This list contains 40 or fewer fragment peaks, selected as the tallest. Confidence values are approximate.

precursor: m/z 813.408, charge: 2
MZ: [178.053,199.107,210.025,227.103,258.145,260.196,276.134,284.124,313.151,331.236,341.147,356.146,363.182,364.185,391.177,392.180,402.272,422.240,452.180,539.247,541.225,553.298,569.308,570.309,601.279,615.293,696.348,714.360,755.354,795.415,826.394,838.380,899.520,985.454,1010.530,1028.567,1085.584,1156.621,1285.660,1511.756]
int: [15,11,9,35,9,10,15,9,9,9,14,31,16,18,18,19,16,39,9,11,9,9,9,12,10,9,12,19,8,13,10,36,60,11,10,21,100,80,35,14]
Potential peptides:
#1 GGPEEAGESPAELAALK [high, 99%]
Modifications: none; Monoisotopic mass: 1624.7944 Da; Backbone bonds with an ion: 9 of 16; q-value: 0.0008; Protein: RE1-silencing transcription factor (Rest, Q8VIG1); Location: 880-896; Residues the ladder does not order: P3-E4, S9-L13, L16-K17
Fragment matches: 1085.58 [y11], 1156.62 [y12], 899.52 [y9], 227.10 [int. PE], 1285.66 [y13], 356.15 [int. PEE], 1028.57 [y10], 402.27 [y4], 1511.76 [y15], 341.15 [b4], 570.31 [y12-NH3^2+], 199.11 [int. PE-CO], 260.20 [y2], 452.18 [b5-H2O], 284.12 [int. GPE], 313.15 [a4], 553.30 [int. PAELAA], 541.23 [b6], 331.24 [y3]

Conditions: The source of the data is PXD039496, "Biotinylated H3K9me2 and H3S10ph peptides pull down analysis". The material is from Mus musculus. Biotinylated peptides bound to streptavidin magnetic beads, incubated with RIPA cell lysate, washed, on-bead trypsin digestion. Sample conditions: strain: EGFP-SSC cell line; material: spermatogonial stem cell lysate; time: 48 h differentiation co-culture; extract: biotin-streptavidin peptide pull-down, on-bead digest. The digest was prepared with trypsin. Instrument for these spectra: Orbitrap Fusion Lumos. Where isotope peaks gave a fragment's charge, it was converted to its singly charged m/z.